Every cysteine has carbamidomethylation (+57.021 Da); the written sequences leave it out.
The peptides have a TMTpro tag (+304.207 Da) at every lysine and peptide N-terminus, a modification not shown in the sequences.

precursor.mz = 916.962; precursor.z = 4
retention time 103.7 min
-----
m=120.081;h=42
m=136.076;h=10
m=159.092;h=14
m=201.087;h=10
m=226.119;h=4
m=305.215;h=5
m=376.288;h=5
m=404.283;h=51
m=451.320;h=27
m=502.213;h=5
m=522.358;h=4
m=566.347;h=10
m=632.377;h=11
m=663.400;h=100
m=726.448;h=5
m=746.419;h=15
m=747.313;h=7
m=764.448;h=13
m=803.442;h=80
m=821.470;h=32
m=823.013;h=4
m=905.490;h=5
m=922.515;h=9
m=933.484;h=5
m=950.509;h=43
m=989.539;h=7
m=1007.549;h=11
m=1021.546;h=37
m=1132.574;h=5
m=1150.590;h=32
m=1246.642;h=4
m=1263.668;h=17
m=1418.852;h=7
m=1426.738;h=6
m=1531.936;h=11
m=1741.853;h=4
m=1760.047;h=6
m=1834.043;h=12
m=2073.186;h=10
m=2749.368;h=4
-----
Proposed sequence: VPMNGFAELYGSNGPQSFTVEQWGTPDK, probability 0.99
Modified residues: only the fixed ones; Formula: C153[13C]14H248N36[15N]4O50S; Monoisotopic mass: 3663.8165 Da; Observed mass: 3663.819 Da
Peak identities:
120.081 imm(F)
136.076 imm(Y)
159.092 imm(W)
201.087 AE internal
226.119 PQ internal
305.215 intact tag
376.288 a1
404.283 b1
451.320 y1
566.347 y2
632.377 b3
663.400 y3
746.419 b4
764.448 y4
803.442 b5
821.470 y5
922.515 a6
933.484 b6-NH3
950.509 b6
989.539 y6-H2O
1007.549 y6
1021.546 b7
1132.574 b8-H2O
1150.590 b8
1246.642 b9-NH3
1263.668 b9
1426.738 b10
1741.853 b14

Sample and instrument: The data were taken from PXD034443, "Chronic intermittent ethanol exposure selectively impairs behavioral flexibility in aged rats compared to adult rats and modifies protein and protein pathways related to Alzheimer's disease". The sample is from Rattus norvegicus. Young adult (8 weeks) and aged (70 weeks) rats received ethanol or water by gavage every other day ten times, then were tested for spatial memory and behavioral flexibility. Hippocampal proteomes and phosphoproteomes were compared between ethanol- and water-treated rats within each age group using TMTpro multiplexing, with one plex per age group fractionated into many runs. Sample conditions: material: hippocampus; time: young adult (8 weeks old at start); tmt mix: ethanol gavage and water gavage rats; fraction: 7. Digestion protease: trypsin. Measured on Q Exactive HF.